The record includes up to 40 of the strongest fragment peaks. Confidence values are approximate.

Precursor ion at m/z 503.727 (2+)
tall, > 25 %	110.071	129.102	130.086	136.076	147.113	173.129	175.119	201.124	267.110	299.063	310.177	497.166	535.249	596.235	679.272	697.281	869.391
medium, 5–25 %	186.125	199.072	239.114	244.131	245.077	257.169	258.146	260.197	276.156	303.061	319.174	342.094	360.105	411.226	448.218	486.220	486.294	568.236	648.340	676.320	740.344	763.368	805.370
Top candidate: HEDDVTYK
Probability: 0.99
Formula: C43H63N11O17; Monoisotopic mass: 1005.4403 Da; Matched intensity: 64%; Backbone bonds with an ion: 6 of 7; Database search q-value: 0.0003; From protein: Nuclear pore complex protein Nup154 (Nup154, Q9V463); Location: 851-858; Order taken from the database: none
Peak labels:
imm(H)	110.071
y1-H2O	129.102
y1-NH3	130.086
imm(Y)	136.076
y1	147.113
internal VT-CO	173.129
internal VT	201.124
a2	239.114
internal ED	245.077
b2	267.110
y2	310.177
internal EDD-H2O	342.094
internal EDD	360.105
y3	411.226
b4	497.166
a5	568.236
b5	596.235
b6-H2O	679.272
b6	697.281
y6	740.344
y7	869.391

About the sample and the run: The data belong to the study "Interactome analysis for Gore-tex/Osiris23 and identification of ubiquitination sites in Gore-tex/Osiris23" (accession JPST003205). The analysed material came from Drosophila melanogaster. S2 cells transfected with HA- or Flag-tagged Gox; RIPA lysis; immunoprecipitation with antibody magnetic beads; digestion; nanoLC C18 with LTQ-Orbitrap Velos Pro (CID, experiment 1) or Orbitrap Eclipse with Aurora column (HCD, experiments 2-3), data-dependent. Conditions of this sample: strain: Schneider 2 (S2) cells; material: cultured cells; medium: Sf-900II serum-free medium. The enzyme used for digestion was trypsin.